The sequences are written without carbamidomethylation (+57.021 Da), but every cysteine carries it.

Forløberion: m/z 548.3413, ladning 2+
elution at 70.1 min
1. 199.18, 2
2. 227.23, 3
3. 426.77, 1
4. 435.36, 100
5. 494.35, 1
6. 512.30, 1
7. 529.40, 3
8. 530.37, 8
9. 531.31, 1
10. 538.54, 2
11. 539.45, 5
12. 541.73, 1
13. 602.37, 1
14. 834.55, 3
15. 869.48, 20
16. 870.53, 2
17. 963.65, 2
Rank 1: ILPGIKVLEN (0.90)
PTMs: none
Molecular formula: C51H90N12O14
Precursor error: -1.7 ppm
Bond coverage: 4 of 9
Taxon: Borreliella burgdorferi
Neutral mass: 1094.668 Da
Order taken from the database: P3-I5, K6-L8
Peak annotations:
1. 199.18, 2 [a2]
2. 227.23, 3 [b2]
3. 426.77, 1 [?]
4. 435.36, 100 [y8^2]
5. 494.35, 1 [b5]
6. 512.30, 1 [?]
7. 529.40, 3 [?]
8. 530.37, 8 [?]
9. 531.31, 1 [?]
10. 538.54, 2 [?]
11. 539.45, 5 [precursor-H2O^2]
12. 541.73, 1 [?]
13. 602.37, 1 [?]
14. 834.55, 3 [b8]
15. 869.48, 20 [y8]
16. 870.53, 2 [y8 13C]
17. 963.65, 2 [b9]

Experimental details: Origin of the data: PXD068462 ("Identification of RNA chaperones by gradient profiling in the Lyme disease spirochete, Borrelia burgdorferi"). The biological source of the sample is Borreliella burgdorferi. Recorded for this sample: run type: fraction series; strain: B31-5A4; material: cell lysate; medium: BSK-II medium; extract: glycerol gradient 10-40% fraction; fraction: fraction 1. Protein digestion was performed with trypsin. The fragmentation method was CID, and the measurements were made on LTQ Orbitrap Velos. Fragments were measured at unit resolution, so match them within 0.5 m/z.